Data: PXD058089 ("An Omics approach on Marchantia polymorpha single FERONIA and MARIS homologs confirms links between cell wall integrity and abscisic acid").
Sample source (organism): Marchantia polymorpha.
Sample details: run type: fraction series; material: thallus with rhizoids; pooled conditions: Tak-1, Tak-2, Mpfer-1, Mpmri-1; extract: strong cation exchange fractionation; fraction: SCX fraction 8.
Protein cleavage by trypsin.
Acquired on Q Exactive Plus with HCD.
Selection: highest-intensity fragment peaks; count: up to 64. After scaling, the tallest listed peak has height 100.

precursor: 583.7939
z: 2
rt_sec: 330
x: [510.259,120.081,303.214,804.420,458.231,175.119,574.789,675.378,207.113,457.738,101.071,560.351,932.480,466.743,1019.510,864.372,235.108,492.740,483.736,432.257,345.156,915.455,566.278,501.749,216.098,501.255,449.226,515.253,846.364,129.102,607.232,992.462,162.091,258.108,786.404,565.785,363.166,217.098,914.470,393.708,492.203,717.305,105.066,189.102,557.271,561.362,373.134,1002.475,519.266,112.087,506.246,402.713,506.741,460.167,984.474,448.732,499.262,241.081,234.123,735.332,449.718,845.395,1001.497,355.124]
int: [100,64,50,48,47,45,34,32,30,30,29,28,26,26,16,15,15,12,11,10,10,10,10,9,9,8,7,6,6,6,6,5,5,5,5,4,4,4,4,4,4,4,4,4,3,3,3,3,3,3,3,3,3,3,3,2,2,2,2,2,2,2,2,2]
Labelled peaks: {"y1": 175.119, "y2": 303.214, "y3": 432.257, "y4": 560.351, "y5": 675.378, "y6": 804.420, "y6++": 402.713, "y7": 932.480, "y7++": 466.743, "y8": 1019.510, "y8++": 510.259, "b2": 235.108, "b3": 363.166, "b5": 607.232, "b6": 735.332, "b7": 864.372, "b8": 992.462, "y6-H2O": 786.404, "y6-H2O++": 393.708, "y7-H2O": 914.470, "y7-NH3": 915.455, "y7-H2O++": 457.738, "y7-NH3++": 458.231, "y8-H2O": 1001.497, "y8-H2O++": 501.255, "y8-NH3++": 501.749, "b2-H2O": 217.098, "b3-H2O": 345.156, "b7-H2O": 846.364, "a2": 207.113, "precursor-H2O++": 574.789, "internal SQ": 216.098, "internal QE": 258.108, "internal QED-H2O": 355.124, "internal QED": 373.134, "internal SQED": 460.167, "imm(Q)": 101.071, "imm(R-NH3)": 112.087, "imm(F)": 120.081}
Peptide call: FSQEDKEKR
Est. probability: 99%
Other candidates: none in contention
Modified residues: none
Elemental formula: C49H79N15O18
Calculated mass: 1165.5728 Da
Precursor error: +0.4 ppm
Share of listed intensity explained: 87%
Backbone bonds with an ion: 8 of 8
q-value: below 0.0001
Organism: Marchantia polymorpha
Neutral mass: 1165.573 Da
Residues whose order the peaks leave open: none